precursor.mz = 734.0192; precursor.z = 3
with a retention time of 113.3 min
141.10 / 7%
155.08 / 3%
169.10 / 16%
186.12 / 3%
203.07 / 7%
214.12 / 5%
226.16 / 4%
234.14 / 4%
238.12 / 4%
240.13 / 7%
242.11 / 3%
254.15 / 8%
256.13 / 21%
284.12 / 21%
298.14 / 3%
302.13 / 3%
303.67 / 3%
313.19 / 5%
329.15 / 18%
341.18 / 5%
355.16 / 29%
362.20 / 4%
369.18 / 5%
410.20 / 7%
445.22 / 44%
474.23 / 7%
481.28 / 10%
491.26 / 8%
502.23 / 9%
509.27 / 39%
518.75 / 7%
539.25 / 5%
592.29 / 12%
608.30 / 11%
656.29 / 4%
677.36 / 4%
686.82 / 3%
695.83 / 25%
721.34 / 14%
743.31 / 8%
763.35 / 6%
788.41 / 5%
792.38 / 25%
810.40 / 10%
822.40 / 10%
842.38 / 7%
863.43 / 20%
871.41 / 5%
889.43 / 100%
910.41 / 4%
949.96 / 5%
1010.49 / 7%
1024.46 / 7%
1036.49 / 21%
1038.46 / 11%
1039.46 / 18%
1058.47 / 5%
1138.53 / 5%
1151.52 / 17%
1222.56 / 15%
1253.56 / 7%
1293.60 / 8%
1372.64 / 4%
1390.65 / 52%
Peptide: DSVPASPGVPAADFPAETEQSK
Probability correct: 0.99
Monoisotopic mass: 2199.0332 Da | Cleavages seen: 14 of 21 | Protein match: DNA topoisomerase 2-alpha (Top2a, Q01320) | Location: 1383-1404 | Protein's organism: Mus musculus
Assignments: {"internal-PA-CO": 141.10, "internal-PG": 155.08, "internal-PA": 169.10, "b2+": 203.07, "y2+": 234.14, "internal-PAS-H2O": 238.12, "internal-PAA": 240.13, "internal-SPG": 242.11, "internal-PGV": 254.15, "internal-PAS": 256.13, "b3-H2O+": 284.12, "internal-PAE": 298.14, "b3+": 302.13, "internal-SPGV": 341.18, "internal-PAAD": 355.16, "y3+": 362.20, "internal-PASPG": 410.20, "y8++": 445.22, "internal-PAADF": 502.23, "internal-PASPGV": 509.27, "y9++": 518.75, "b6-H2O+": 539.25, "y5+": 592.29, "internal-PAETEQ": 656.29, "y13-H2O++": 686.82, "y13++": 695.83, "y6+": 721.34, "y7+": 792.38, "b9+": 810.40, "y16++": 822.40, "y8-H2O+": 871.41, "y8+": 889.43, "y19++": 949.96, "y9+": 1036.49, "y10+": 1151.52, "y11+": 1222.56, "y12+": 1293.60, "y13-H2O+": 1372.64, "y13+": 1390.65}

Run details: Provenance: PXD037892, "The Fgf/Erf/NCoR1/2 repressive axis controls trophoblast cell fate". Taxon: Mus musculus. Recorded for this sample: strain: TSGFP trophoblast stem cell line; material: trophoblast stem cells; genotype: Tbl1x-3xFlag overexpression; treatment: PD0325901; dose: 3 µM; extract: anti-FLAG co-immunoprecipitation of nuclear extract, on-bead digest; method: Orbitrap Fusion Lumos. The peptides come from proteins digested with trypsin. Fragmented by HCD.